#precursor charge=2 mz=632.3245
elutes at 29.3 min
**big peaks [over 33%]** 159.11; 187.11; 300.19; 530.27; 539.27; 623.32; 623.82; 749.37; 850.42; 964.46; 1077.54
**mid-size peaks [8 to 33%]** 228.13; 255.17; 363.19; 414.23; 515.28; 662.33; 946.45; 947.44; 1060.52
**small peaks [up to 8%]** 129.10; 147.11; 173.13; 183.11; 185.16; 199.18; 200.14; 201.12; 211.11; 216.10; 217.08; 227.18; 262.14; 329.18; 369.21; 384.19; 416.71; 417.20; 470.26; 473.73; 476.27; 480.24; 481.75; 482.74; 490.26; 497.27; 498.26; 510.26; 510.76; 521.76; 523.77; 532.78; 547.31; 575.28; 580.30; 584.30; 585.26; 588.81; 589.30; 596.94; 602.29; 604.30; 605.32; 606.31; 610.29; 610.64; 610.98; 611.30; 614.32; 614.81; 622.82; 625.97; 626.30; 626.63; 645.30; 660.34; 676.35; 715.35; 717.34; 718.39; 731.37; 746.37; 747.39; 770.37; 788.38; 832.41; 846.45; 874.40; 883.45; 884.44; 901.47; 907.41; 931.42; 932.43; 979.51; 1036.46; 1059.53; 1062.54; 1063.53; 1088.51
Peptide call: SVINTSDAITDK, very high
Chemical formula: C52H90N14O22
Calculated mass: 1262.6354 Da
Precursor neutral mass: 1262.634 Da
Order taken from the database: none
Peak identities:
y1-H2O 129.10
y1 147.11
a2 159.11
b2 187.11
internal IN-CO 200.14
internal NT 216.10
internal TD 217.08
internal IN 228.13
y2 262.14
b3 300.19
internal INT 329.18
y3 363.19
b4 414.23
y8-H2O 2+ 416.71
y8-NH3 2+ 417.20
y9-H2O 2+ 473.73
y4 476.27
y9 2+ 482.74
b5-H2O 497.27
b5-NH3 498.26
b5 515.28
y10-H2O 2+ 530.27
y10 2+ 539.27
y5 547.31
y11-NH3 2+ 580.30
y11 2+ 588.81
precursor-H2O 2+ 623.32
precursor-NH3 2+ 623.82
y6-NH3 645.30
y6 662.33
b7 717.34
y7 749.37
b8-H2O 770.37
b8 788.38
y8-H2O 832.41
y8 850.42
b9-H2O 883.45
b9-NH3 884.44
b9 901.47
y9-H2O 946.45
y9-NH3 947.44
y9 964.46
y10-H2O 1059.53
y10-NH3 1060.52
y10 1077.54

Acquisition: Experimental condition: run type: standard. MS2 fragmentation method: HCD. Origin: chemical peptide synthesis.